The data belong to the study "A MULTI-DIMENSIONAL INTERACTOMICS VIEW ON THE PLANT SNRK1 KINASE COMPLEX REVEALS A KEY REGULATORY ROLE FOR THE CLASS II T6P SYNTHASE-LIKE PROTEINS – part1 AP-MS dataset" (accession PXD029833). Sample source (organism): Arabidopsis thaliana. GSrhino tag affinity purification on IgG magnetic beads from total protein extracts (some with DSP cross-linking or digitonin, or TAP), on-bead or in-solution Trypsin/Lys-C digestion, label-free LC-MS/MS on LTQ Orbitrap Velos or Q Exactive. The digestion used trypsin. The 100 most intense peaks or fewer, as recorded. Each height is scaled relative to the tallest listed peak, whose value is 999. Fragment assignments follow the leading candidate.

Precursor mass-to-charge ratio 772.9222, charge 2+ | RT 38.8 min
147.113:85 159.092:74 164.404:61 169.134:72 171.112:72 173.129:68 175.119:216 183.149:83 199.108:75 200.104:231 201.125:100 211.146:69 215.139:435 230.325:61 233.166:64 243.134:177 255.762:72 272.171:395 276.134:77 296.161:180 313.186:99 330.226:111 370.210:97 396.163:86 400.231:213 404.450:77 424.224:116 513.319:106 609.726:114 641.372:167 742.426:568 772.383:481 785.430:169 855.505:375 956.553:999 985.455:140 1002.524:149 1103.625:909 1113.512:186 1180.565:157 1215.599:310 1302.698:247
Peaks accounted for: y1 at 175.119, internal AQ at 200.104, a2 at 215.139, b2 at 243.134, y2 at 272.171, internal QF at 276.134, b3-H2O at 296.161, internal IAQ at 313.186, internal QIQ at 370.210, y3 at 400.231, b4-H2O at 424.224, y4 at 513.319, y5 at 641.372, y6 at 742.426, b7-H2O at 785.430, y7 at 855.505, y8 at 956.553, y9 at 1103.625
Best candidate: EIAQFTLTQIQPR
Certainty: 99%
Formula: C69H113N19O21
Theoretical neutral mass: 1543.8358 Da
Mass error: -3.9 ppm
Share of listed intensity explained: 65%
Bond coverage: 10 of 12
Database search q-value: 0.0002
Measured neutral mass: 1543.830 Da